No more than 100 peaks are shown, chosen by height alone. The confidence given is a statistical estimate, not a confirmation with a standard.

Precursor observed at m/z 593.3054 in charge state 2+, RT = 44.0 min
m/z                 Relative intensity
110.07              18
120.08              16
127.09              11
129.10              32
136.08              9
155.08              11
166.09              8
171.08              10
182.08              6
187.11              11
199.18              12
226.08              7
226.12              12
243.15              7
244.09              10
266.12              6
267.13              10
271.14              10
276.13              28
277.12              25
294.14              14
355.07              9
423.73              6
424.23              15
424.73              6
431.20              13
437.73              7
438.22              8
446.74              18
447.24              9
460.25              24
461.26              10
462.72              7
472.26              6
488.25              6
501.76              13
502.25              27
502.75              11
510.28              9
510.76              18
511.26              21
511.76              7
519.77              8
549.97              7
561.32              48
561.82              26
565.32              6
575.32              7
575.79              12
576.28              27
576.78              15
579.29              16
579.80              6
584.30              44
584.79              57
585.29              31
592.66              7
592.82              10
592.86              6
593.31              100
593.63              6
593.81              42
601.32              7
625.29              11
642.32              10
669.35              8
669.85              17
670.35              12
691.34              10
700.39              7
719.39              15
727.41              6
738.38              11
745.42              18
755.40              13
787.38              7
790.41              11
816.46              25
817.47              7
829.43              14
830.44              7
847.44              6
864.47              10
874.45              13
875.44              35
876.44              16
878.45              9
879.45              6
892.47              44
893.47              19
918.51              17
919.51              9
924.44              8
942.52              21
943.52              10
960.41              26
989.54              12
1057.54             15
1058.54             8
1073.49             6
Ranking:
1. QDIERIHQF 99%
Calculated mass: 1184.5938 Da; Precursor error: +2.0 ppm; Cleavages seen: 8 of 8; Precursor neutral mass: 1184.596 Da; Residues the ladder does not order: none
What each peak is: y1 +F = 166.09 | y2 +Q = 294.14 | y3 +H = 431.20 | y5 +RI = 700.39 | y6 +E = 829.43 | y7 +I = 942.52 | y8 +D = 1057.54 | b2 +QD = 244.09 | b5 +IER = 642.32 | b6 +I = 755.40 | b7 +H = 892.47 | b7++ = 446.74 | b8++ +Q = 510.76 | y2-H2O = 276.13 | y2-NH3 = 277.12 | b2-H2O = 226.08 | b5-NH3 = 625.29 | b6-NH3 = 738.38 | b7-H2O = 874.45 | b7-NH3 = 875.44 | b7-H2O++ = 437.73 | b7-NH3++ = 438.22 | b8-H2O++ = 501.76 | b8-NH3++ = 502.25 | a6 = 727.41 | a7 = 864.47 | precursor-H2O++ = 584.30 | precursor-NH3++ = 584.79 | internal HQ = 266.12 | imm(H) = 110.07 | imm(F) = 120.08 | b7++ isotope = 447.24 | b8-NH3++ isotope = 502.75 | precursor-NH3++ isotope = 585.29 | y6 isotope = 830.44 | b7-NH3 isotope = 876.44 | b7 isotope = 893.47 | y7 isotope = 943.52 | y8 isotope = 1058.54

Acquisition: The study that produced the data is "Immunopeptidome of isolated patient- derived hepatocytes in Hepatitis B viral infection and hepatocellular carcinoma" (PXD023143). Sampled organism(s): Homo sapiens. Conditions of this sample: extract: HLA-I bound peptides (immunoprecipitation). Digestion protocol: none (no protease). Recorded with HCD fragmentation (instrument: Orbitrap Fusion Lumos).